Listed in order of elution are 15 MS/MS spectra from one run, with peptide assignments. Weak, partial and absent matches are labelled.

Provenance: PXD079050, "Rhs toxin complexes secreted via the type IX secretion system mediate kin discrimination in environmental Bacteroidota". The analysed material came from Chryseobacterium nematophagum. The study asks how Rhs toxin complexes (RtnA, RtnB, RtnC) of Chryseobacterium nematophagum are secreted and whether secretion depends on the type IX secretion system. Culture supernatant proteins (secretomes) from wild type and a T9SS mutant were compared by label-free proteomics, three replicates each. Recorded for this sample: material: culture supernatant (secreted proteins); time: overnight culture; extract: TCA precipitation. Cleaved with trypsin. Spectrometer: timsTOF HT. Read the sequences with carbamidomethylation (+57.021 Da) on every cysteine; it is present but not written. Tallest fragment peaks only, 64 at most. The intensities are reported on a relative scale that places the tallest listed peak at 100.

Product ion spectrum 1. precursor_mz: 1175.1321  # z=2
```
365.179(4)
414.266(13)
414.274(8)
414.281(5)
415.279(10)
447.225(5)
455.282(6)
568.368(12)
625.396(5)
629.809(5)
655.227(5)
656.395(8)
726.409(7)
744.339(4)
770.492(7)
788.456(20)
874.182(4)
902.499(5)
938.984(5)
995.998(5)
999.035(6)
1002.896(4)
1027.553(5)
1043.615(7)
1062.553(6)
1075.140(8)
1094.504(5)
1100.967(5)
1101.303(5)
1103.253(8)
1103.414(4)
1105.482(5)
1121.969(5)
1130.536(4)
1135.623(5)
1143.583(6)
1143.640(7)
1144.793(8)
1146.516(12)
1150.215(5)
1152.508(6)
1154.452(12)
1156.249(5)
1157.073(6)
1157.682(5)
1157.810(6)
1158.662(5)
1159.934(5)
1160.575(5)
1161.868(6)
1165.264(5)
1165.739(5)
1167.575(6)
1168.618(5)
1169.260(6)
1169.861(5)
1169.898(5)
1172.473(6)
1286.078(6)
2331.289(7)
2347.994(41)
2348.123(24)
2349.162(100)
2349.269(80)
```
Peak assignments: 414.27: y4, 656.40: y6, 455.28: b4, 568.37: b5, 625.40: b6, 788.46: b7, 902.50: b8, 1160.58: b10, 938.98: y17-H2O++, 2349.27: precursor
Ranking:
#1 LLEVLGYNEEFSSVIEIPAVK [90%]

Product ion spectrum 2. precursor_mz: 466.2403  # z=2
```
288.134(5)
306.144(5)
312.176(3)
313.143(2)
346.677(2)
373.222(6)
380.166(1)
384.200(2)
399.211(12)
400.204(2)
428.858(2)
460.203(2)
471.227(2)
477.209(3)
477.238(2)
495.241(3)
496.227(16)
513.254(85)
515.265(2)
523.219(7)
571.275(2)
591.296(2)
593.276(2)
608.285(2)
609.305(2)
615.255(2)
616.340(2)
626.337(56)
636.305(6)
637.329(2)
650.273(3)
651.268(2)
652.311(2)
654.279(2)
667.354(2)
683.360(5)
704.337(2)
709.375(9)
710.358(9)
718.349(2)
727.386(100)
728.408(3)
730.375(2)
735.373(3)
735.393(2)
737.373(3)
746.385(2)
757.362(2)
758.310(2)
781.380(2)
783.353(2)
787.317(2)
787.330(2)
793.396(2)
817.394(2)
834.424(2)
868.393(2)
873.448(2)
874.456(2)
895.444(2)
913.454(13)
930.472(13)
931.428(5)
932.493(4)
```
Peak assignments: 312.18: y2, 399.21: y3, 513.25: y4, 626.34: y5, 727.39: y6, 874.46: y7, 306.14: b3, 757.36: b7, 495.24: y4-H2O, 496.23: y4-NH3, 609.31: y5-NH3, 709.38: y6-H2O, 710.36: y6-NH3, 288.13: b3-H2O, 515.27: b5-H2O
Ranking:
#1 GFTINSHR [99%]

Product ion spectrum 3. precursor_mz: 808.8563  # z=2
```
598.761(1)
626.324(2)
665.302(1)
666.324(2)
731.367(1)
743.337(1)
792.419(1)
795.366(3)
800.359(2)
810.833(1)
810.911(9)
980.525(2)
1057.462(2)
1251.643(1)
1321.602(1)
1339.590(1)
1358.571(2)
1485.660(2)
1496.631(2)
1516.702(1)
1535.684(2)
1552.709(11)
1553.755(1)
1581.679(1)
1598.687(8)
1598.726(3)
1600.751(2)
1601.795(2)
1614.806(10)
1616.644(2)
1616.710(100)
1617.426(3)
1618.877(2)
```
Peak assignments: 666.32: y6, 795.37: y7, 1057.46: y9, 1485.66: y13, 743.34: y13++, 731.37: y7-CH4SO, 1616.71: precursor
Ranking:
#1 MKNGEFDEGSM[+15.9949]SLR [90%]

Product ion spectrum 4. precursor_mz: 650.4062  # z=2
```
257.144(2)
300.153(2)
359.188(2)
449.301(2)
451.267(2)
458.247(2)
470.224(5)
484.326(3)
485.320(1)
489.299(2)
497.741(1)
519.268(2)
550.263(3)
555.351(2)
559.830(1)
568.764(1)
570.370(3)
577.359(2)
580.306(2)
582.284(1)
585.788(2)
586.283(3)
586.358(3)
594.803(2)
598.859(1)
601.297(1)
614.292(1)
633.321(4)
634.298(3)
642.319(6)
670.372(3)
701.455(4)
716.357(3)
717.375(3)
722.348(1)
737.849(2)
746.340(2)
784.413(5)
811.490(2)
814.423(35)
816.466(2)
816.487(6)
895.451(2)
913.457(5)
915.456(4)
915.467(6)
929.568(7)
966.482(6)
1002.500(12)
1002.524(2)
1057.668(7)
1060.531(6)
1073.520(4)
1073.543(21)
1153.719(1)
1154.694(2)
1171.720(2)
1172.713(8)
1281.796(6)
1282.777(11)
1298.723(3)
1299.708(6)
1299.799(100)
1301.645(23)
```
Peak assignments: 489.30: y5, 701.46: y7, 816.49: y8, 929.57: y9, 1057.67: y10, 1171.72: y11, 586.36: y11++, 484.33: b4, 811.49: b7, 577.36: b11++, 359.19: y4-NH3, 1154.69: y11-NH3, 1299.80: precursor
Ranking:
#1 KNKIDVILGTAK [90%]

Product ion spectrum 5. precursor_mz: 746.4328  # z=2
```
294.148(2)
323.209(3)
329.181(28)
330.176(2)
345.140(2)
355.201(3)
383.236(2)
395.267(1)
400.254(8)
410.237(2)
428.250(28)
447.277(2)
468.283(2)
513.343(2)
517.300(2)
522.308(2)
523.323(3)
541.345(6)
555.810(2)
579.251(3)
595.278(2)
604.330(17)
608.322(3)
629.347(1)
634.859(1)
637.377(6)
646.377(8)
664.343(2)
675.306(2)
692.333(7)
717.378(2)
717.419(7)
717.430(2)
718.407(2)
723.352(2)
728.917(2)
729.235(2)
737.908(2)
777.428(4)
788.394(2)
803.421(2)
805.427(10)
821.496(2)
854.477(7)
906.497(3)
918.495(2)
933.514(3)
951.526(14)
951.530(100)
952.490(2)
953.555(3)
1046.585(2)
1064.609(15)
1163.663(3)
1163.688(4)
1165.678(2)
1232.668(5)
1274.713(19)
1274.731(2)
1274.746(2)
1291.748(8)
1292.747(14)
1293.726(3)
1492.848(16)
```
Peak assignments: 604.33: y5, 717.42: y6, 854.48: y7, 951.53: y8, 1064.61: y9, 1163.69: y10, 1291.75: y11, 646.38: y11++, 329.18: b3, 428.25: b4, 541.35: b5, 1232.67: b11, 933.51: y8-H2O, 1046.59: y9-H2O, 1274.71: y11-NH3, 637.38: y11-H2O++, 410.24: b4-H2O, 523.32: b5-H2O, 608.32: b11-NH3++, 400.25: a4, 513.34: a5, 737.91: precursor-NH3++, 345.14: TNE internal, 447.28: VIPH internal
Ranking:
#1 TVQVIPHITNEIK [99%]

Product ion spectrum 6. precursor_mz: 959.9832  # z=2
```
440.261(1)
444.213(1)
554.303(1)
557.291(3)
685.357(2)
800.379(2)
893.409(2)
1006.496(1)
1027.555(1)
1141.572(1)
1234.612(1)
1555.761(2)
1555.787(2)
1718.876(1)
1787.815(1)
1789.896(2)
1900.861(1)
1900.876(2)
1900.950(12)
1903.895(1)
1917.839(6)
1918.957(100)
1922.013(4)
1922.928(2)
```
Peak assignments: 893.41: y8, 1006.50: y9, 1234.61: y11, 1718.88: y15, 1789.90: y16, 444.21: b4, 557.29: b5, 685.36: b6, 800.38: b7, 1141.57: b10, 1918.96: precursor
Ranking:
#1 EAKDIQDLIDQQNGGFK [90%]

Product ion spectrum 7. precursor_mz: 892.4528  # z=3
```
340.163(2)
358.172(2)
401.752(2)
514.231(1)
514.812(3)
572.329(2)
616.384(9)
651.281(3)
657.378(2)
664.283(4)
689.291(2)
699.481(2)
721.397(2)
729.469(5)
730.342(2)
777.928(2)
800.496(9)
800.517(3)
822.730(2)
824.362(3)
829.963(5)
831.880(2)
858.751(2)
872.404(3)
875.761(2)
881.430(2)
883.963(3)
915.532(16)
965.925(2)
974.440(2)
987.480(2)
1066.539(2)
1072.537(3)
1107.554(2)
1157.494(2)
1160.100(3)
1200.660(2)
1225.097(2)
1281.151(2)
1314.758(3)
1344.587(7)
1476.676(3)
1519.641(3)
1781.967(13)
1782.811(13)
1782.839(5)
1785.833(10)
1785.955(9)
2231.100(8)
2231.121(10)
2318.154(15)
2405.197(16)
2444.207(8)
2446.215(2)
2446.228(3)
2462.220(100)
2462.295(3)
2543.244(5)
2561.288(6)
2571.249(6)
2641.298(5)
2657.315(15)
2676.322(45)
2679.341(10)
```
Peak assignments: 616.38: y5, 729.47: y6, 800.50: y7, 915.53: y8, 514.81: y9++, 572.33: y10++, 1200.66: y11, 657.38: y12++, 1072.54: y19++, 2231.12: y20, 2318.15: y21, 2405.20: y22, 2462.22: y23, 2561.29: y24, 1281.15: y24++, 358.17: b4, 824.36: b16++, 1107.55: y20-NH3++, 2444.21: y23-H2O, 2543.24: y24-H2O, 340.16: b4-H2O, 514.23: b6-H2O, 1157.49: b11-NH3, 1344.59: b13-H2O, 872.40: b17-NH3++
Ranking:
#1 NVGSSSNNEERSTLGDIDALAELKR [99%]

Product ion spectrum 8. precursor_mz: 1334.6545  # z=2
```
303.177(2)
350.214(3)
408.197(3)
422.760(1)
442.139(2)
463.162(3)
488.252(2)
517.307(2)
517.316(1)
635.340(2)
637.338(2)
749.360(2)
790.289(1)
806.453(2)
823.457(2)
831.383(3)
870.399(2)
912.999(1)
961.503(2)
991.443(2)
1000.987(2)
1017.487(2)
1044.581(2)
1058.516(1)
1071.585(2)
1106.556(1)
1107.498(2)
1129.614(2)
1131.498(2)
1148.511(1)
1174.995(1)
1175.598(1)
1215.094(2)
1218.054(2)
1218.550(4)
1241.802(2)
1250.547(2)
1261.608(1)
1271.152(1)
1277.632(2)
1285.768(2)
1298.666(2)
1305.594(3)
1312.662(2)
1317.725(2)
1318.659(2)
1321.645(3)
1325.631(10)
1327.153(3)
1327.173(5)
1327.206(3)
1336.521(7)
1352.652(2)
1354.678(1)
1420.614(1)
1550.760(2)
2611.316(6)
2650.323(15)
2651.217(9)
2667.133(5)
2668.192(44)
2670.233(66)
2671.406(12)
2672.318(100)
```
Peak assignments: 303.18: y2, 517.31: y4, 1071.59: b9, 1148.51: y21-NH3++, 1261.61: y23-NH3++, 1325.63: precursor-H2O++
Ranking:
#1 ELIPLRGYENASTFGGESDDITQR [60%]
#2 something unlisted [40%]

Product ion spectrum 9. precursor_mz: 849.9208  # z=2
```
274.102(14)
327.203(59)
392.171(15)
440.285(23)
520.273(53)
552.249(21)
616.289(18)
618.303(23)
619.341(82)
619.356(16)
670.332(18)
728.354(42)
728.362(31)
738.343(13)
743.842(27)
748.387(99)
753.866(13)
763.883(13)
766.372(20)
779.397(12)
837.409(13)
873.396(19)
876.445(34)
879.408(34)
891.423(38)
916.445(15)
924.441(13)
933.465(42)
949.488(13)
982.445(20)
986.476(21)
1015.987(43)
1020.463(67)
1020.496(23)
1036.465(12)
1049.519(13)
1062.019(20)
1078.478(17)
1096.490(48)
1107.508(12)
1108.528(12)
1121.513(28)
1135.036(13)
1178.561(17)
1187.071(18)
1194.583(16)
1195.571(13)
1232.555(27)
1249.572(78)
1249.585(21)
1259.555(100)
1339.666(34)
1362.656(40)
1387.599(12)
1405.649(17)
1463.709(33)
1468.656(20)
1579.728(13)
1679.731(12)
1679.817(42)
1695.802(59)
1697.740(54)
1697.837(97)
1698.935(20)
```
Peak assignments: 766.37: y6, 982.45: y8, 1096.49: y9, 1259.56: y10, 743.84: y12++, 327.20: b3, 440.29: b4, 933.47: b8, 1078.48: y9-H2O, 1468.66: y12-H2O, 916.45: b8-NH3
Ranking:
#1 LVNIYNTDFSEIDR [90%]
Probable second peptide in the scan: KDIENQYETQITQIEHEVSSSGQEVQSSAK/4 at m/z 848.91, with 520.27: y5, 619.34: y6, 728.35: b6, 748.39: y7, 876.45: y8, 891.42: b7, 1020.46: b8, 1020.50: y10, 1121.51: b9, 1249.57: b10, 1362.66: b11

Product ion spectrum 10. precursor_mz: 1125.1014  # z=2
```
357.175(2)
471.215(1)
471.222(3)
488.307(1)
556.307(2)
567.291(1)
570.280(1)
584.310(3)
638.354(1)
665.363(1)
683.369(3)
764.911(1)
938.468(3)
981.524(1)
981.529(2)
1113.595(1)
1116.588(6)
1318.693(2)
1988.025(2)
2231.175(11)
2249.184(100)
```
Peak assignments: 981.52: y9, 1318.69: y12, 357.18: b3, 471.22: b4, 584.31: b5, 683.37: b6, 665.36: b6-H2O, 1113.60: b10-H2O, 938.47: b17-NH3++, 1988.03: b18-H2O, 556.31: a5, 1116.59: precursor-NH3++, 2249.18: precursor
Ranking:
#1 ENLNIVFTSIHGTTYTTIPK [90%]

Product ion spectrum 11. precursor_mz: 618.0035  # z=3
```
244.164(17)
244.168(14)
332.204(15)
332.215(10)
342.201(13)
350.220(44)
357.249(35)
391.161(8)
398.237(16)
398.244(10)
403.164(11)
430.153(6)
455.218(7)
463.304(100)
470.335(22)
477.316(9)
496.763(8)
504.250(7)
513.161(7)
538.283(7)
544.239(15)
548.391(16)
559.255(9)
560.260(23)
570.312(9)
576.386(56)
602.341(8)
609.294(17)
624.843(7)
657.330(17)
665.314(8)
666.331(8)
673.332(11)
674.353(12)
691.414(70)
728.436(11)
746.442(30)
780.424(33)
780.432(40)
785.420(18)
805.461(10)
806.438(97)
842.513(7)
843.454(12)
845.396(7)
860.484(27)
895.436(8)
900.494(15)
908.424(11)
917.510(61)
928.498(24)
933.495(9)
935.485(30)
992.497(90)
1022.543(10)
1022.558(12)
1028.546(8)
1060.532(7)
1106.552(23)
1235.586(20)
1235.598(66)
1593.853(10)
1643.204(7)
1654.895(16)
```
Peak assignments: 244.16: y2, 357.25: y3, 470.34: y4, 746.44: y6, 860.48: y7, 917.51: y8, 350.22: b3, 463.30: b4, 576.39: b5, 691.41: b6, 806.44: b7, 935.49: b8, 992.50: b9, 496.76: b9++, 1106.55: b10, 1235.59: b11, 728.44: y6-H2O, 843.45: y7-NH3, 900.49: y8-NH3, 1028.55: y9-H2O, 332.20: b3-H2O, 609.29: b11-H2O++, 548.39: a5, 342.20: LLD internal, 391.16: NEF internal
Ranking:
#1 HVILLDDEGNEFILPK [99%]

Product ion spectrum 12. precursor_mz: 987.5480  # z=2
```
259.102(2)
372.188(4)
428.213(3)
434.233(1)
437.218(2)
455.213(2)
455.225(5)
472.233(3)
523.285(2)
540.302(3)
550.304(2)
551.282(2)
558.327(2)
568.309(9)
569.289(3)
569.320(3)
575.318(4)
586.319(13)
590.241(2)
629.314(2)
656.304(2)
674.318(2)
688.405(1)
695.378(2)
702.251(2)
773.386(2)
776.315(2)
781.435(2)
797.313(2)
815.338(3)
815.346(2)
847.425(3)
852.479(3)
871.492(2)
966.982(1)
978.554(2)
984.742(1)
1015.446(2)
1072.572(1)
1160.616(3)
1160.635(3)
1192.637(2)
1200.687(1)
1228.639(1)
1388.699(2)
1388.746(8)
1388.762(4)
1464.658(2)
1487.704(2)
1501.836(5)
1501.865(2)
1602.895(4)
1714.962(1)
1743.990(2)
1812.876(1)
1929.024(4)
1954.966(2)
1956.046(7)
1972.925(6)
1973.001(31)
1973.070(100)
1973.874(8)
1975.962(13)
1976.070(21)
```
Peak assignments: 575.32: y6, 688.41: y7, 1192.64: y11, 1388.75: y13, 1501.84: y14, 1602.90: y15, 259.10: b3, 372.19: b4, 586.32: b6, 455.23: b5-H2O, 568.31: b6-H2O, 569.29: b6-NH3, 558.33: a6
Ranking:
#1 SGNITLPVNLNYISGNGIK [90%]

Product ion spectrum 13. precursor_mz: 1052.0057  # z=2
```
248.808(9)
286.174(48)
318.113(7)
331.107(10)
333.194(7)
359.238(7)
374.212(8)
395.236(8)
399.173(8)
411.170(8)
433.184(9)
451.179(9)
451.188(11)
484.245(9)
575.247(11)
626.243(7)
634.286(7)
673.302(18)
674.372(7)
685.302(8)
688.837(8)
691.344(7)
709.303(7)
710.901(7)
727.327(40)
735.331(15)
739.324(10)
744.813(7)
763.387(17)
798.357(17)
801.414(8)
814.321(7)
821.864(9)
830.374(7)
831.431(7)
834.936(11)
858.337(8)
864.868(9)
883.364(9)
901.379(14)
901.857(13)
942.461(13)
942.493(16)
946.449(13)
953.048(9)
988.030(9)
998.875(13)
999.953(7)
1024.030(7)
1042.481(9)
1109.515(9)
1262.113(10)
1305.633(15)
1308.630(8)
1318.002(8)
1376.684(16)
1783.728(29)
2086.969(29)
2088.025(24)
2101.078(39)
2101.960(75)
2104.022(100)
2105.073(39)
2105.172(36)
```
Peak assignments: 359.24: y3, 942.49: y8, 1305.63: y11, 1376.68: y12, 688.84: y12++, 451.18: b4, 727.33: b6, 798.36: b7
Ranking:
#1 TDYAYIAFDTPEELDAIR [90%]

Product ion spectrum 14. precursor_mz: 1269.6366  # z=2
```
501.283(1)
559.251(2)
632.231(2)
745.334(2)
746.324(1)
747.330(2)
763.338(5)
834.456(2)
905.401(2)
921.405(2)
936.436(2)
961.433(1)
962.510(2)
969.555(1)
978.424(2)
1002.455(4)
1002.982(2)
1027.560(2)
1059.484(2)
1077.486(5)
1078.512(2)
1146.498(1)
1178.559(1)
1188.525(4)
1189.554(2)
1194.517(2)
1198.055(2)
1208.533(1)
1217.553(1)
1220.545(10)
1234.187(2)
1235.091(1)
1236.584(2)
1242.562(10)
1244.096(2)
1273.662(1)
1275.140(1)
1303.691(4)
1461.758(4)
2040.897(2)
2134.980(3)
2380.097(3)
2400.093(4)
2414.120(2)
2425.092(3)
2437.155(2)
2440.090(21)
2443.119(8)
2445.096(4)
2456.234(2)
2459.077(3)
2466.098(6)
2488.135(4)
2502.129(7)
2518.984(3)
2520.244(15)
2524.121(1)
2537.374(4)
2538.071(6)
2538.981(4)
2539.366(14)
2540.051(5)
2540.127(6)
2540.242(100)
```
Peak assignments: 834.46: y8, 962.51: y9, 1303.69: y12, 1461.76: y14, 763.34: b6, 921.41: b8, 978.42: b9, 1077.49: b10, 745.33: b6-H2O, 746.32: b6-NH3, 1059.48: b10-H2O, 1217.55: b12-H2O
Ranking:
#1 FNDWSISAGVGTPLMQSADLTSIK [90%]

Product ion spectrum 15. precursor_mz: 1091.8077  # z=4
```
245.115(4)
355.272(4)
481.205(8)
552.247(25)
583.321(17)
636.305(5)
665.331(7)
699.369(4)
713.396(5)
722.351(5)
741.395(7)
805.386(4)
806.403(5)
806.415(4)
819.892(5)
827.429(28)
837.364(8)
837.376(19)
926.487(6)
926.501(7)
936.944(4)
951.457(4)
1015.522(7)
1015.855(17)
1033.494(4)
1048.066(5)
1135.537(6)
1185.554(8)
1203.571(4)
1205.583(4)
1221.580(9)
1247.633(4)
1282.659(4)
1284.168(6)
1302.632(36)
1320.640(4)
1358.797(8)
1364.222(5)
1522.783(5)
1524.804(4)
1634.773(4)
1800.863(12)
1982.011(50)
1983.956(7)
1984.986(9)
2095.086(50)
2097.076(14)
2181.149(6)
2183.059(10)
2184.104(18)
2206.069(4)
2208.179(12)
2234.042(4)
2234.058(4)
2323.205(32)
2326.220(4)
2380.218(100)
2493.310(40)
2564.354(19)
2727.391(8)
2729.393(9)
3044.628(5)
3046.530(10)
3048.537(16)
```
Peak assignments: 636.31: y5, 806.40: y7, 1982.01: y19, 2095.09: y20, 1048.07: y20++, 2208.18: y21, 2323.21: y22, 2380.22: y23, 2493.31: y24, 2564.35: y25, 1282.66: y25++, 2727.39: y26, 1364.22: y26++, 1522.78: y29++, 1015.52: y29+++, 741.40: b6, 1033.49: b8, 1221.58: b10, 1320.64: b11, 1800.86: b15, 1984.99: b17, 1203.57: b10-H2O, 1302.63: b11-H2O, 713.40: a6, 552.25: PGYYA internal, 665.33: PGYYAI internal, 1015.86: y29+++ M+1
Ranking:
#1 VLVNEWYETSVPGYYAIGDIIPTQALAHVASAEGITCVEK [90%]